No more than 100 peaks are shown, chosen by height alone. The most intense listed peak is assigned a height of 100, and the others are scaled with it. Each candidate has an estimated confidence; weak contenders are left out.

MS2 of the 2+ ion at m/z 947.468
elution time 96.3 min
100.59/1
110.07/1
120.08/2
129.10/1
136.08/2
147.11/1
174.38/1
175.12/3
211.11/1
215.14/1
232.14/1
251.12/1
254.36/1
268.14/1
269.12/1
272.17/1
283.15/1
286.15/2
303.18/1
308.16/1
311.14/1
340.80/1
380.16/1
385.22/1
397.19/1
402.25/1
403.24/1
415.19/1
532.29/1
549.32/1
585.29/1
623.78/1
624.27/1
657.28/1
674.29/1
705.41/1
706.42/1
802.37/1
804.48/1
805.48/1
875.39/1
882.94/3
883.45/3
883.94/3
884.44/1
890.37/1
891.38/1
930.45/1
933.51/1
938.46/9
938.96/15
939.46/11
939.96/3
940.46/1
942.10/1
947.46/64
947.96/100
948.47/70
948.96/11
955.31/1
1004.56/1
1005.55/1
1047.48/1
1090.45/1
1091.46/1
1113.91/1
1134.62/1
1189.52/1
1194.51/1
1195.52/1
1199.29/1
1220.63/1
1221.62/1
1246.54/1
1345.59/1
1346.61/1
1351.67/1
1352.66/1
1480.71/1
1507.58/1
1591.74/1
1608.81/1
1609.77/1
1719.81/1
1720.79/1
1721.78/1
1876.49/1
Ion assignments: 120.08 imm(F); 175.12 y1; 268.14 b2-H2O; 269.12 b2-NH3; 286.15 b2; 303.18 y2; 385.22 y3-NH3; 397.19 b3-H2O; 402.25 y3; 415.19 b3; 532.29 y4-NH3; 549.32 y4; 623.78 b11++; 674.29 b5; 705.41 y6; 804.48 y7; 805.48 y7 13C; 882.94 y15++; 883.45 y15++ 13C; 883.94 y15++ 13C2; 884.44 y15++ 13C3; 890.37 b7; 891.38 b7 13C; 933.51 y8; 938.46 parent-H2O++; 938.96 parent-NH3++; 939.46 parent-NH3++ 13C; 939.96 parent-NH3++ 13C2; 940.46 parent-NH3++ 13C3; 947.46 parent++; 947.96 parent++ 13C; 948.47 parent++ 13C2; 948.96 parent++ 13C3; 1004.56 y9; 1005.55 y9 13C; 1090.45 b9; 1091.46 b9 13C; 1189.52 b10; 1220.63 y11; 1221.62 y11 13C; 1246.54 b11; 1351.67 y12; 1591.74 b14; 1719.81 b15
Shortlist: {"EREQMSEAEVGVFVQR": "near certain, 99%"}
Modified residues: none
Molecular formula: C79H128N24O28S
Protein match: Enoyl-CoA hydratase domain-containing protein 2, mitochondrial (ECHDC2, Q86YB7)
Residues the ladder does not order: S6-E7

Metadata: In terms of species, the sample is from Homo sapiens. Digestion: trypsin. Fragmentation | HCD.